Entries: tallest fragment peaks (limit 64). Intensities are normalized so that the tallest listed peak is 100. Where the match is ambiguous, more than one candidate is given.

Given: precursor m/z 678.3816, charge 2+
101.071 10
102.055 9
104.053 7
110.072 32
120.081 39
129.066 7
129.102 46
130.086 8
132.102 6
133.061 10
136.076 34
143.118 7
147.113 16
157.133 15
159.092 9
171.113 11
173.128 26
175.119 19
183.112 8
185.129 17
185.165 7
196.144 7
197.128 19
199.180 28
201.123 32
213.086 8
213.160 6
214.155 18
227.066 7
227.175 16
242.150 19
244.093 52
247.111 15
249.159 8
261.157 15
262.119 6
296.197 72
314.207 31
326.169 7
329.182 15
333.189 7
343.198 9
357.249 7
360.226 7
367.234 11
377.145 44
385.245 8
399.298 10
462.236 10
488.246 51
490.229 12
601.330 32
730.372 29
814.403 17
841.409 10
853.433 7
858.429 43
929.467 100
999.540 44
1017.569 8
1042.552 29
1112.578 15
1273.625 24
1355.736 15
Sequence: LSLIAQELPSER
Estimated probability: 0.99
Mods: none
Calculated monoisotopic mass: 1354.7456 Da
Share of listed intensity explained: 40%
Bond coverage: 8 of 11
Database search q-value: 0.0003
Species: Nematostella vectensis
Residues whose order the peaks leave open: L1-S2, P9-E11
Peak assignments: imm(Q) at 101.071; imm(E) at 102.055; a2 at 173.128; y1 at 175.119; b2-H2O at 183.112; b2 at 201.123; b3-H2O at 296.197; b3 at 314.207; SLIA internal at 385.245; y4 at 488.246; y5 at 601.330; y6 at 730.372; y7-NH3 at 841.409; y7 at 858.429; y8 at 929.467; y9 at 1042.552

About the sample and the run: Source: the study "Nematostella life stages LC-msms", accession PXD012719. Sample organism: Nematostella vectensis. Digestion protease: trypsin. MS used: Q Exactive. Note that fragments of known charge are reported as if singly charged.